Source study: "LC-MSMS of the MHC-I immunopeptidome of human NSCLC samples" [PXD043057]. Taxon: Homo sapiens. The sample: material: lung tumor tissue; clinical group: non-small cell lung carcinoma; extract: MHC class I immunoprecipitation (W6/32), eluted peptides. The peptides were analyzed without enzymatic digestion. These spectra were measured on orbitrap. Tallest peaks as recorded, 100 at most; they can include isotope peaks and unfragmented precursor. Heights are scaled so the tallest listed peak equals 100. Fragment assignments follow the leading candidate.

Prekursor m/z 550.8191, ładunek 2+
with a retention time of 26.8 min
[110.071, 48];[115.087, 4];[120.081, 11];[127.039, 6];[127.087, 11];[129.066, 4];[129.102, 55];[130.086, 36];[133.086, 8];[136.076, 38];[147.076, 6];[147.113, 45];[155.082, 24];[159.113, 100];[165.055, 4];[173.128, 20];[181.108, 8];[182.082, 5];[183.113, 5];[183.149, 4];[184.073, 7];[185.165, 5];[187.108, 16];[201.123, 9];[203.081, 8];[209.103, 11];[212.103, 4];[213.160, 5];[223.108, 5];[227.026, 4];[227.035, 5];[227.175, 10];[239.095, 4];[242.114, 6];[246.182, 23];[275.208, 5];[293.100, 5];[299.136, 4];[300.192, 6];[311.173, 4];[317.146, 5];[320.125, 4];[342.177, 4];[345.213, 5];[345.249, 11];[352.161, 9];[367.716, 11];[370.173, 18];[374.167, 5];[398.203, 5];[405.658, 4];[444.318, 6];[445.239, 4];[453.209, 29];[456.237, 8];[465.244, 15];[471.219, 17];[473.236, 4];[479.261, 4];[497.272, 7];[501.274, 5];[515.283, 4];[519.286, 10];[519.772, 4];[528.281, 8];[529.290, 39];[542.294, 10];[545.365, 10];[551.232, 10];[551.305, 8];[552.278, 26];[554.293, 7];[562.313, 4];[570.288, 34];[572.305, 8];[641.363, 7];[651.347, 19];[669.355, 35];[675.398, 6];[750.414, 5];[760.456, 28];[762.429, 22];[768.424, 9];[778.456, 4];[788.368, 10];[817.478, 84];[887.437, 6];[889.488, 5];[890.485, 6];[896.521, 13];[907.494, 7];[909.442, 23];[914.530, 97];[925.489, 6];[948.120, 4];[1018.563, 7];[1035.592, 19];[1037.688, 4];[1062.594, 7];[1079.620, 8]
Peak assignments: y1 (147.113) | y2 (246.182) | y3 (345.249) | y4 (444.318) | y5 (545.365) | y7 (760.456) | y8 (817.478) | y9 (914.530) | b2 (187.108) | y1-H2O (129.102) | y1-NH3 (130.086) | y9-H2O (896.521) | a2 (159.113) | int(PGS) (242.114) | int(SQT-H2O) (299.136) | int(TVV) (300.192) | int(SQT) (317.146) | int(PGSQ) (370.173) | int(GSQT) (374.167) | int(PGSQT) (471.219) | int(PGSQTV) (570.288)
Peptide candidates:
#1 SVPGSQTVVVK: 99%
Molecular formula: C48H85N13O16 | Calculated mass: 1099.6237 Da | Intensity explained: 45% | Bond coverage: 8 of 10 | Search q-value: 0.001 | Protein match: Podocalyxin (PODXL, O00592) | Taxon: Homo sapiens | Observed mass: 1099.624 Da | Residues the ladder does not order: S1-V2, S5-Q6